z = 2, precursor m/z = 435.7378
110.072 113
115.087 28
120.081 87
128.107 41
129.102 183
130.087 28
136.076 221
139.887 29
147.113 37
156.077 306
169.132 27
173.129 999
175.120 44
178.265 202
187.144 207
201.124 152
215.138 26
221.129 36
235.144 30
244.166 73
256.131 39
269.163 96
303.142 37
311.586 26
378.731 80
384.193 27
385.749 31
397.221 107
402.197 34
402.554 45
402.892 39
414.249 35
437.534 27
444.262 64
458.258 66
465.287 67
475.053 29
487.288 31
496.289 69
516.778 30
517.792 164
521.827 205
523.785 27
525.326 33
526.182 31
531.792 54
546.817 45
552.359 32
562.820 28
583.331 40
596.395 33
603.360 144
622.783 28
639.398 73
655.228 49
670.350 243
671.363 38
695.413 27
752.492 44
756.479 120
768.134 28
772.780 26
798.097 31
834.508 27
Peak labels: 156.077 -> y1, 269.163 -> y2, 397.221 -> y4, 496.289 -> y5, 583.331 -> y6, 670.350 -> y7, 201.124 -> b2, 173.129 -> a2, 110.072 -> immonium H
Plausible peptides:
- TVSSVGALH: near certain
Molecular formula: C37H63N11O13; Bonds covered: 6 of 8; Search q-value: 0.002; Protein: Serine/threonine-protein phosphatase 6 regulatory subunit 1 (PPP6R1, Q9UPN7); Position in protein: 310-318; Precursor neutral mass: 869.461 Da; Order taken from the database: T1-V2, G6-A7

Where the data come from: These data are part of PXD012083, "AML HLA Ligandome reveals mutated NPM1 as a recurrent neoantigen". Taxonomy: Homo sapiens. The sample: clinical group: acute myeloid leukemia; extract: HLA-bound peptides (immunoprecipitation). No protease step here; the peptides were measured undigested. Fragmentation was done with HCD.